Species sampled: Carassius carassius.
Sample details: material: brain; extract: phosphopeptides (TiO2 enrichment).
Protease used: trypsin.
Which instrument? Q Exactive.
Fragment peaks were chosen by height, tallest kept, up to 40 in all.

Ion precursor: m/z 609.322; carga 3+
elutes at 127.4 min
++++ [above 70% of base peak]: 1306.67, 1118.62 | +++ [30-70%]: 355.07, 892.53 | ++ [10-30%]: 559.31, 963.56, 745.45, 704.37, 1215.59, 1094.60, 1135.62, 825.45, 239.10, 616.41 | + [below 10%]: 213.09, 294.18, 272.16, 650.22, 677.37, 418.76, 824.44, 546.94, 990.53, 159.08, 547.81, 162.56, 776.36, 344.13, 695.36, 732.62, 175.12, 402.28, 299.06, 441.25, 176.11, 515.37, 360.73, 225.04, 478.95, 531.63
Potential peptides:
- TGLFTPDMAFETIVKR (99%)
Molecular formula: C83H132N20O24S; Backbone bonds with an ion: 12 of 15; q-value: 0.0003
Assignments: 159.08 is b2; 175.12 is y1; 213.09 is int(PD); 272.16 is b3; 344.13 is int(PDM); 402.28 is y3; 515.37 is y4; 547.81 is y9++; 616.41 is y5; 695.36 is y12-H2O++; 704.37 is y12++; 745.45 is y6; 825.45 is y14-H2O++; 892.53 is y7; 963.56 is y8; 1094.60 is y9; 1306.67 is y11